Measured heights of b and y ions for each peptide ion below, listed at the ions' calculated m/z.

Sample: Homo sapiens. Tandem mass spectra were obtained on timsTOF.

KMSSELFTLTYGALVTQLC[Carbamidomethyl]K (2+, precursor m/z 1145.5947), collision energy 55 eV
[
307.143: 620 y2
420.228: 707 y3
548.286: 283 y4
563.249: 467 b5
649.334: 467 y5
676.333: 359 b6
823.402: 239 b7
924.450: 1000 b8
1253.656: 228 y11
1366.740: 489 y12
]

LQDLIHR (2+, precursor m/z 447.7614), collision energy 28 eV
[
175.119: 180 y1
242.150: 304 b2
312.178: 646 y2
357.177: 274 b3
425.262: 368 y3
470.261: 372 b4
538.346: 511 y4
653.373: 1000 y5
781.432: 598 y6
]

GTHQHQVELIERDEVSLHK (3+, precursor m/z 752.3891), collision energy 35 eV
[
414.217: 616 y7++
424.194: 464 b4
484.288: 515 y4
492.267: 1000 y8++
583.356: 486 y5
669.872: 572 y11++
712.399: 464 y6
827.426: 159 y7
836.906: 398 b14++
916.487: 877 y15++
]